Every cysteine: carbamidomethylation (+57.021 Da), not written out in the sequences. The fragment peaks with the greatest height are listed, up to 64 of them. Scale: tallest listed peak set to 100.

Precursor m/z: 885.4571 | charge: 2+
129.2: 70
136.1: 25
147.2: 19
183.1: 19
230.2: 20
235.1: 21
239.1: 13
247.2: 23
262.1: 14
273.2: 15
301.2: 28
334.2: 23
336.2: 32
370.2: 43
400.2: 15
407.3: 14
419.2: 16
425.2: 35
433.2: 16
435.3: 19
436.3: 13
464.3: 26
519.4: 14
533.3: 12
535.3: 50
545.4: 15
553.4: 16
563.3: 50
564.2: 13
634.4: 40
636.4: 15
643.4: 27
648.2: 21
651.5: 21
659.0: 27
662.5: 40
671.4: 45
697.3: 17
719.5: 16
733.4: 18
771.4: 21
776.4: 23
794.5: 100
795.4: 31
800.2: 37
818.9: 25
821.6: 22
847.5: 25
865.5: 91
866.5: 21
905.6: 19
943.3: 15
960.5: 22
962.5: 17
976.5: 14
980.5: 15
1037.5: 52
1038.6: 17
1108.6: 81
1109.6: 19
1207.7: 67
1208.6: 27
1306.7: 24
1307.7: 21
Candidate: KTAYVVAGDAPGSKYDK
Certainty: 99%
Could also be: none found
Modified residues: none; Theoretical neutral mass: 1768.8996 Da; Matched intensity: 66%; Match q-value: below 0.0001; Species: Mycolicibacterium smegmatis; Measured neutral mass: 1768.900 Da
Fragment matches: y_1 at 147.2 | y_2 at 262.1 | y_3 at 425.2 | y_4 at 553.4 | y_6 at 697.3 | y_7 at 794.5 | y_8 at 865.5 | y_8(2+) at 433.2 | y_9 at 980.5 | y_10 at 1037.5 | y_10(2+) at 519.4 | y_11 at 1108.6 | y_12 at 1207.7 | y_13 at 1306.7 | y_16(2+) at 821.6 | b_2 at 230.2 | b_3 at 301.2 | b_4 at 464.3 | b_5 at 563.3 | b_6 at 662.5 | b_7 at 733.4 | b_9 at 905.6 | b_10 at 976.5 | y_1-18 at 129.2 | y_3-18 at 407.3 | y_8-18 at 847.5 | y_9-18 at 962.5 | b_5-18 at 545.4 | a_3 at 273.2 | a_5 or y_4-18 at 535.3 | Imm-Y at 136.1 | b_5 M+1 at 564.2 | y_7 M+1 at 795.4 | y_8 M+1 at 866.5 | y_10 M+1 at 1038.6 | y_11 M+1 at 1109.6 | y_12 M+1 at 1208.6 | y_13 M+1 at 1307.7

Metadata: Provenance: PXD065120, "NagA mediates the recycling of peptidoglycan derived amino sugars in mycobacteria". In terms of species, the sample is from Mycolicibacterium smegmatis. The sample: material: whole cells; medium: Middlebrook 7H9; time: mid-exponential phase (OD600 0.8); genotype: wild type. The digest was prepared with trypsin. Run on Orbitrap Fusion. The fragment scans are low resolution (about ±0.5 m/z).